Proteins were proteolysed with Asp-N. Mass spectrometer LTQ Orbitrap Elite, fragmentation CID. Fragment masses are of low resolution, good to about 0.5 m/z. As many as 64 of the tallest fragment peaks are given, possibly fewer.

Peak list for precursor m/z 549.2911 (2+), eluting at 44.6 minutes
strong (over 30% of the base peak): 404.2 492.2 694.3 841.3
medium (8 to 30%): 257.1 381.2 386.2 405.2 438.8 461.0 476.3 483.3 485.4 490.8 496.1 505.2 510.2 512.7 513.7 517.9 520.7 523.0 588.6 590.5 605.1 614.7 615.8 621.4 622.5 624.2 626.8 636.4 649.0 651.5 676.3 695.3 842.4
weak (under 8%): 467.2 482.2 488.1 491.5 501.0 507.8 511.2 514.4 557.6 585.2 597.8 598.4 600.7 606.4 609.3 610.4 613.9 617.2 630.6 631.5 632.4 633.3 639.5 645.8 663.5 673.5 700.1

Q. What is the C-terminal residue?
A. The residue is alanine (A).

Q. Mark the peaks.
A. 257.1 is b3, 386.2 is b4-H2O, 404.2 is b4, 405.2 is b4 13C, 483.3 is b5-H2O, 485.4 is y9 2+, 510.2 is y5, 511.2 is y5 13C, 676.3 is y7-H2O, 694.3 is y7, 695.3 is y7 13C, 841.3 is y8, 842.4 is y8 13C

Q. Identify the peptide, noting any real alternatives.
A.
1) AGKFPSPVSHA	high

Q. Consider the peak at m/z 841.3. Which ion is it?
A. The ion y8 accounts for m/z 841.3: the last 8 residues (FPSPVSHA), charge 1+.